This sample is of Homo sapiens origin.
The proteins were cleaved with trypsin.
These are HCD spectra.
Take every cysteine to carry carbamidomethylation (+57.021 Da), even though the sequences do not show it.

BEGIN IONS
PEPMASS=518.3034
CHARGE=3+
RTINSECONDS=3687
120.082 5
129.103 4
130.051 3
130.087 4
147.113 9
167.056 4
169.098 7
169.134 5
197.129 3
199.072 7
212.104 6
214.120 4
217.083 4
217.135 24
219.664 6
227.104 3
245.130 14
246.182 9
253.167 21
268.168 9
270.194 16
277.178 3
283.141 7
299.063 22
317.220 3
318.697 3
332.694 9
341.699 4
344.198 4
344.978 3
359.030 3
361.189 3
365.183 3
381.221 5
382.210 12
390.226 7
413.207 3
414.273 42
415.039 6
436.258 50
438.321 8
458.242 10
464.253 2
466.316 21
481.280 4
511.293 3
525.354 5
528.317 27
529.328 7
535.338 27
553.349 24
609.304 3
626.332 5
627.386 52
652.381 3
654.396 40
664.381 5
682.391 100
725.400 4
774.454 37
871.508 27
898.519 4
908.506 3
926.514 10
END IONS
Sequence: IRPVSQ[+0.9840]PFVNPAVK, high, 99%
Calculated monoisotopic mass: 1551.8773 Da | Mass error: +7.1 ppm | Backbone bonds with an ion: 11 of 13 | Residues the ladder does not order: I1-R2, P3-V4
Annotation: 682.391: b6; 627.386: y6; 436.258: y8++; 414.273: y4; 654.396: a6; 774.454: y7; 871.508: y8; 528.317: y5; 535.338: b5-H2O; 217.135: int. PF-CO; 553.349: b5; 466.316: b4; 253.167: b2-NH3; 270.194: b2; 245.130: int. PF; 382.210: int. VNPA; 926.514: b8; 458.242: int. PFVN; 268.168: int. PAV; 332.694: b6-H2O++; 147.113: y1; 246.182: y2; 438.321: a4; 283.141: int. NPA; 199.072: int. SQ[+0.9840]-H2O; 390.226: b7++; 169.098: int. PA; 212.104: int. NP; 381.221: b7-H2O++; 525.354: a5; 664.381: b6-H2O; 169.134: int. PV-CO; 120.082: immonium F; 626.332: int. PFVNPA; 217.083: int. SQ[+0.9840]; 130.087: y1-NH3; 898.519: a8; 129.103: y1-H2O; 341.699: b6++; 344.198: int. PFV; 214.120: int. VN; 197.129: int. PV; 511.293: y5-NH3; 413.207: int. PVSQ[+0.9840]; 908.506: b8-H2O; 317.220: y3; 227.104: int. Q[+0.9840]P; 277.178: b5++; 361.189: int. FVN